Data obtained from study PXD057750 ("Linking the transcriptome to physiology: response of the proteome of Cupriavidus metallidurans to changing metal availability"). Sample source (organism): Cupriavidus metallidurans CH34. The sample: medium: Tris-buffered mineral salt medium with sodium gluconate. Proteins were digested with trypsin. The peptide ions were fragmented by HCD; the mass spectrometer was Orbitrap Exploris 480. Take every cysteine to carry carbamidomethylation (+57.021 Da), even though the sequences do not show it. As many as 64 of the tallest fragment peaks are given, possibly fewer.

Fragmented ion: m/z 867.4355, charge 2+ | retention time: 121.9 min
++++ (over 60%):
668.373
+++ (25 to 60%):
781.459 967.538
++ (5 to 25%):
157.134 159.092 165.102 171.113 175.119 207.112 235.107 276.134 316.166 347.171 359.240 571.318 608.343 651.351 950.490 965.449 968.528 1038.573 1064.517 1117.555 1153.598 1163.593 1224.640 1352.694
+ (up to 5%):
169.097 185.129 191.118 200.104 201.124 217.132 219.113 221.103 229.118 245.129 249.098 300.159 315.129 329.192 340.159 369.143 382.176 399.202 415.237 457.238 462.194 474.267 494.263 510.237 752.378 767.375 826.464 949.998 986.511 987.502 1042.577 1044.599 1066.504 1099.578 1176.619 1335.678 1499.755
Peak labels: 668.373 [y(6)+] | 781.459 [y(7)+] | 967.538 [y(8)+] | 1224.640 [y(11)+] | 1153.598 [y(10)+] | 359.240 [y(3)+] | 1038.573 [y(9)+] | 175.119 [y(1)+] | 276.134 [internal-FQ] | 235.107 [b(2)+] | 207.112 [a(2)+] | 651.351 [y(6)-NH3+] | 347.171 [internal-AFQ] | 1352.694 [y(12)+] | 159.092 [immonium W] | 157.134 [internal-AI-CO] | 571.318 [y(5)+] | 494.263 [internal-PPDAI] | 474.267 [y(4)+] | 382.176 [b(3)+] | 315.129 [internal-QAD] | 185.129 [internal-AI] | 1066.504 [b(9)+] | 510.237 [b(4)+] | 219.113 [internal-AF] | 191.118 [internal-AF-CO] | 200.104 [internal-QA] | 1335.678 [y(12)-NH3+] | 1499.755 [y(13)+] | 457.238 [y(4)-NH3+]
Proposed peptide: YAFQADAWLPPDAIR
Confidence: very strong
Modified residues: none
Elemental formula: C82H116N20O22
Bond coverage: 12 of 14
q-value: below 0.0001
From protein: ABC-type dipeptide/oligopeptide/nickel transport system, substrate binding protein (dppA, Q1LEI6)
Residues: 96-110